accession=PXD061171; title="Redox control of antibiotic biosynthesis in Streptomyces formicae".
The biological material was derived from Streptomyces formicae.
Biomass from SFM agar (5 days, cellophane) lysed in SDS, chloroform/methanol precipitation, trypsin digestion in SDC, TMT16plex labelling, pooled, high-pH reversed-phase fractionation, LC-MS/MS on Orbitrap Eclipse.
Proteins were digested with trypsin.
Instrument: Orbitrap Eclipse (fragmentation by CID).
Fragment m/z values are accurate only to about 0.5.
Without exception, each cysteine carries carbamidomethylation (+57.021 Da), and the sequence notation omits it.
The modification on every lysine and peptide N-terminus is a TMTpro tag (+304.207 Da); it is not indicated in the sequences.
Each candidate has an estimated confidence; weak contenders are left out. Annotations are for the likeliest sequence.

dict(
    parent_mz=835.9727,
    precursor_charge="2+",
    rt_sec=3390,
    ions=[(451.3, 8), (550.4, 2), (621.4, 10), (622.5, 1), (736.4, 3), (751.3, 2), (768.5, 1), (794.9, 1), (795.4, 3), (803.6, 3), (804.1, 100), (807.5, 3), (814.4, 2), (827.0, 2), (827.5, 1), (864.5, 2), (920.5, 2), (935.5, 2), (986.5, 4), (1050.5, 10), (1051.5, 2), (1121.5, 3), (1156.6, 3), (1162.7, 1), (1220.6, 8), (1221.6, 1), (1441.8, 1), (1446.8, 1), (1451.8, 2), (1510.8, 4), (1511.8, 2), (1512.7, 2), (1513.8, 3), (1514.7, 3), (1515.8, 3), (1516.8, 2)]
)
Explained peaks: [(451.3, "y1"), (550.4, "y2"), (621.4, "y3"), (736.4, "y4"), (807.5, "y5"), (751.3, "b4"), (864.5, "b5"), (935.5, "b6"), (1050.5, "b7"), (1121.5, "b8"), (1220.6, "b9"), (827.0, "precursor-H2O 2+"), (622.5, "y3 iso1"), (1051.5, "b7 iso1"), (1221.6, "b9 iso1")]
Proposed sequence: GM(ox)NQLADAVK
Posterior probability: 0.99
Other possibilities: none found
Mods: oxidation on M2 | Mass error: -0.6 ppm | Neutral mass: 1669.931 Da